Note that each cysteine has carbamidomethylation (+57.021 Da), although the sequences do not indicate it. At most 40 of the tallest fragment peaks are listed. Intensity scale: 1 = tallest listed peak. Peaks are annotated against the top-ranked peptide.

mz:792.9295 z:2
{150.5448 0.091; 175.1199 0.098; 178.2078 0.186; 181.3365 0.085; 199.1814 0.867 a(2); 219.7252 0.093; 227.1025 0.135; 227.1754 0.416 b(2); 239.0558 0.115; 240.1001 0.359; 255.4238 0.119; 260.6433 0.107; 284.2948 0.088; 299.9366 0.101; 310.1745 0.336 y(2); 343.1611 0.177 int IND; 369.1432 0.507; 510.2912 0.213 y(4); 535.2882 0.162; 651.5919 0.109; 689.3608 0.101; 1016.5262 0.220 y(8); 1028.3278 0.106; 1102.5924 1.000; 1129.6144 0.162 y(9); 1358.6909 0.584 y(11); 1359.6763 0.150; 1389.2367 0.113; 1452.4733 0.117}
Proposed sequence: IINDLTEYITVYK
Match confidence: fairly high, 90%
PTMs: none
Calculated monoisotopic mass: 1583.8447 Da
Mass error: -0.1 ppm
Intensity explained: 43%
Cleavages seen: 5 of 12
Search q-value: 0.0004
Protein match: Uncharacterized protein LOC113508916 (LOC113508916, A0A7E5X5L0)
Order not shown by the fragments: N3-D4, T6-I9, T10-V11, Y12-K13

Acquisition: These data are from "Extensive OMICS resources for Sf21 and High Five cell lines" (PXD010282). Species listed for the study: Spodoptera frugiperda and Trichoplusia ni. Digestion was done with trypsin. Fragment peaks have been charge-reduced to 1+ wherever their charge could be determined.